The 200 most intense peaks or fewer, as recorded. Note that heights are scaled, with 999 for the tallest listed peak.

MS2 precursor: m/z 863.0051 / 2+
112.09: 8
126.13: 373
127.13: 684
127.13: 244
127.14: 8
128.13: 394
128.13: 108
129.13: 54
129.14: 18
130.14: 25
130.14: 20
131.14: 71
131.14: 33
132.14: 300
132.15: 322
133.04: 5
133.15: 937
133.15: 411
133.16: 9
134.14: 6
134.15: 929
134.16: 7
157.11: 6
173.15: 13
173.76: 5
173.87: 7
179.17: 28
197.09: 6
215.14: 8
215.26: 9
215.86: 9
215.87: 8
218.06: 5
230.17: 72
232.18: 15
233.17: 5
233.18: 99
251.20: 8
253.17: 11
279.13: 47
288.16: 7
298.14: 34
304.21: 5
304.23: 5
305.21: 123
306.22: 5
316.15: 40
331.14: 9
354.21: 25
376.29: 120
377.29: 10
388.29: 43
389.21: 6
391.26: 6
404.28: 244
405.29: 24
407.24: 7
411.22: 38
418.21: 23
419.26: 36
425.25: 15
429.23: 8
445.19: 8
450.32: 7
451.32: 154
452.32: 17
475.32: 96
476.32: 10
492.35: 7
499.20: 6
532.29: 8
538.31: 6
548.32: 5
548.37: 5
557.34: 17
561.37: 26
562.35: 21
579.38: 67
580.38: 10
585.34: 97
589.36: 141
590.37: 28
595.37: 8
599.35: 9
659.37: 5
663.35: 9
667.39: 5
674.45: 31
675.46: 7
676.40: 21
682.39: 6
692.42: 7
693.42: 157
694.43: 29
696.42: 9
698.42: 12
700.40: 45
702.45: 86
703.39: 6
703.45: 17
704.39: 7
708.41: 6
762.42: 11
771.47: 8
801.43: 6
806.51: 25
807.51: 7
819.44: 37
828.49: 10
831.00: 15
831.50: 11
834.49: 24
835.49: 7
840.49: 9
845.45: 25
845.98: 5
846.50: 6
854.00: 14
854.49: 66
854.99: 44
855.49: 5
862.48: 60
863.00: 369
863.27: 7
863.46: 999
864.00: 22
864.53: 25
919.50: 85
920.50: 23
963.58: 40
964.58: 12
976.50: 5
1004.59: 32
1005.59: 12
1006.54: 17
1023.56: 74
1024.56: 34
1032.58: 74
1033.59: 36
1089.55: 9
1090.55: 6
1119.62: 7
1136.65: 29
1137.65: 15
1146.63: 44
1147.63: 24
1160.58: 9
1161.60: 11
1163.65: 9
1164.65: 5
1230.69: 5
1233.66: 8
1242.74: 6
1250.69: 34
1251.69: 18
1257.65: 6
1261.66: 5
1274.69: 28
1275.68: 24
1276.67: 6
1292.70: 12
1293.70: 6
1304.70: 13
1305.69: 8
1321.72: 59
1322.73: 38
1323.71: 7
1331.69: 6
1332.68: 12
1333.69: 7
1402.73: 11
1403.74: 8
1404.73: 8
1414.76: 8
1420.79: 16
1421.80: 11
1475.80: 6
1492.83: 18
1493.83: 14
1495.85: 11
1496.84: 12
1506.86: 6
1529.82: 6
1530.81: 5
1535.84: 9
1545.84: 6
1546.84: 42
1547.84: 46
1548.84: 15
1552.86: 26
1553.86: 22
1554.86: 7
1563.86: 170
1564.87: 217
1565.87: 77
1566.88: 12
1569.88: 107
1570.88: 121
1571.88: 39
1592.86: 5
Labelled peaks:
- 451.32: y1
- 579.38: y2
- 693.42: y3
- 806.51: y4
- 1023.56: y6
- 1136.65: y7
- 1250.69: y8
- 1321.72: y9
- 404.28: b1
- 475.32: b2
- 589.36: b3
- 702.45: b4
- 919.50: b6
- 1032.58: b7
- 1146.63: b8
- 1274.69: b9
- 562.35: y2-NH3
- 676.40: y3-NH3
- 846.50: y5-NH3
- 1006.54: y6-NH3
- 1119.62: y7-NH3
- 1233.66: y8-NH3
- 1304.70: y9-NH3
- 845.45: b5-NH3
- 1257.65: b9-NH3
- 376.29: a1
- 561.37: a3
- 674.45: a4
- 1004.59: a7
- 854.00: p-H2O++
- 854.49: p-NH3++
- 863.00: p++
- 218.06: internal C[Carbamidomethyl]G
- 331.14: internal LC[Carbamidomethyl]G
- 445.19: internal NLC[Carbamidomethyl]G
- 133.04: C(cam) immonium
- 305.21: cleaved tag
- 126.13: reporter
- 127.13: reporter
- 127.13: reporter
- 127.14: reporter
- 128.13: reporter
- 128.13: reporter
- 129.13: reporter
- 129.14: reporter
- 130.14: reporter
- 130.14: reporter
- 131.14: reporter
- 131.14: reporter
- 132.14: reporter
- 132.15: reporter
- 133.15: reporter
- 133.15: reporter
- 133.16: reporter
- 134.15: reporter
- 134.16: reporter
- 306.22: cleaved tag isotope
- 377.29: a1 isotope
- 405.29: b1 isotope
- 452.32: y1 isotope
- 476.32: b2 isotope
- 580.38: y2 isotope
- 590.37: b3 isotope
- 675.46: a4 isotope
- 694.43: y3 isotope
- 703.45: b4 isotope
- 807.51: y4 isotope
- 854.99: p-NH3++ isotope
- 855.49: p-NH3++ 2nd isotope
- 920.50: b6 isotope
- 1005.59: a7 isotope
- 1024.56: y6 isotope
- 1033.59: b7 isotope
- 1137.65: y7 isotope
- 1147.63: b8 isotope
- 1251.69: y8 isotope
- 1275.68: b9 isotope
- 1305.69: y9-NH3 isotope
- 1322.73: y9 isotope
Sequences that fit:
#1 [TMTpro]-VANLC[Carbamidomethyl]GINQK[TMTpro] | 99%
Modified residues: a TMTpro tag on the N-terminus, carbamidomethylation on C5 and a TMTpro tag on K10
Precursor mass error: +3.3 ppm
Cleavages seen: 8 of 9
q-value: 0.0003
Observed mass: 1723.996 Da

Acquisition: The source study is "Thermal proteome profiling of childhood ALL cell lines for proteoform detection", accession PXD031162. The material is from Homo sapiens. Experimental condition: material: cells; health: childhood B cell precursor acute lymphoblastic leukemia; extract: soluble protein after heat treatment; fraction: 57. Proteins were cut into peptides with trypsin. Instrument: Q Exactive HF; fragmentation: HCD.